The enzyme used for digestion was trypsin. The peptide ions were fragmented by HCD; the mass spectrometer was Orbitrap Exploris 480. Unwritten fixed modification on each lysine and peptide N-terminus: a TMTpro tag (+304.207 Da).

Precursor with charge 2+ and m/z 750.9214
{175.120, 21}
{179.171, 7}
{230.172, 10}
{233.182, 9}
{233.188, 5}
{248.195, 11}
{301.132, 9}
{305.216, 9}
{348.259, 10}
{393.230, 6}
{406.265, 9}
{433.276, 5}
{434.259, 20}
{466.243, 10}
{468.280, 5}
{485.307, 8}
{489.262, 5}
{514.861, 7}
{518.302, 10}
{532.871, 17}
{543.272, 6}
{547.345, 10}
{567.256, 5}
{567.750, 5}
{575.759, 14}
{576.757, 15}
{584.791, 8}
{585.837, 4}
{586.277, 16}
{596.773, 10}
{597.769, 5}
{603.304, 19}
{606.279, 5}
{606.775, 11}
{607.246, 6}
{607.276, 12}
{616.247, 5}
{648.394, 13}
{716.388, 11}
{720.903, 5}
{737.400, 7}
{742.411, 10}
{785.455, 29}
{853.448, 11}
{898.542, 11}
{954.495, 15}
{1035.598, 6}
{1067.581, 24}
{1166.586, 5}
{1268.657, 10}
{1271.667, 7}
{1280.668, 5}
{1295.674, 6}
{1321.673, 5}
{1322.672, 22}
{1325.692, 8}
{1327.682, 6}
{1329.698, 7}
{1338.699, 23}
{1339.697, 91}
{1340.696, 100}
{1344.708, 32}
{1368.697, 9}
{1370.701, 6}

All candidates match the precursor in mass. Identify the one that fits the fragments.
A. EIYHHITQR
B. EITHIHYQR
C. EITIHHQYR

B, i.e. EITHIHYQR. Matching b and y ions: 5 for A, 15 for B and 12 for C.

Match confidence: 0.99
Assignments:
- 175.120: y1
- 305.216: intact tag
- 393.230: b4^2+
- 406.265: a1
- 434.259: b1
- 466.243: y3
- 489.262: int. THIH
- 518.302: b6^2+
- 547.345: b2
- 586.277: y4-NH3
- 603.304: y4
- 648.394: b3
- 716.388: y5
- 742.411: parent-NH3^2+
- 785.455: b4
- 853.448: y6
- 898.542: b5
- 954.495: y7
- 1035.598: b6
- 1067.581: y8